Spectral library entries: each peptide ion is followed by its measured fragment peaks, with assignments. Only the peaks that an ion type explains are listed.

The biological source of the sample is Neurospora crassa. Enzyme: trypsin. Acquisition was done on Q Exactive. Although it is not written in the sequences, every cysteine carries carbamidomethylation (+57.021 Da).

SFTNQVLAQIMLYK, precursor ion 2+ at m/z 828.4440
101.071	22	Imm-Q
120.081	28	Imm-F
129.102	23	y1-H2O
130.086	14	y1-NH3
136.076	21	Imm-Y
147.113	29	y1
185.128	7	internal LA
198.087	10	internal TN-H2O
200.102	16	internal AQ
207.112	100	a2
216.098	23	internal TN
217.137	8	internal IM-CO
228.134	7	internal QV
235.107	46	b2
242.149	9	internal QI
243.109	26	internal NQ
245.131	16	internal IM
292.165	7	y2-H2O
310.176	41	y2
313.187	42	internal LAQ
318.145	17	b3-H2O
336.155	15	b3
342.177	12	internal NQV
344.156	25	internal TNQ
358.215	12	internal IML
373.189	9	internal QIM
412.255	7	internal QVLA
423.259	31	y3
426.270	15	internal LAQI
432.188	11	b4-H2O
443.223	7	internal TNQV
444.229	18	internal AQIM
450.198	11	b4
554.300	36	y4
560.244	6	b5-H2O
561.229	10	b5-NH3
578.258	11	b5
667.384	18	y5
795.442	11	y6
866.479	33	y7
979.563	43	y8
1078.632	13	y9
Conf.: 99%

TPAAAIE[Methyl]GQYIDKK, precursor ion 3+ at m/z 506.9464
101.071	11	Imm-Q
129.102	100	y1-H2O
130.086	26	y1-NH3
136.076	43	Imm-Y
147.113	58	y1
171.113	28	a2
199.107	13	b2
275.207	25	y2
341.182	10	b4
390.234	15	y3
394.207	10	b5-H2O
412.220	20	b5
503.316	9	y4
525.300	9	b6
666.382	19	y5
851.459	18	y7
994.518	14	y8
Conf.: 90%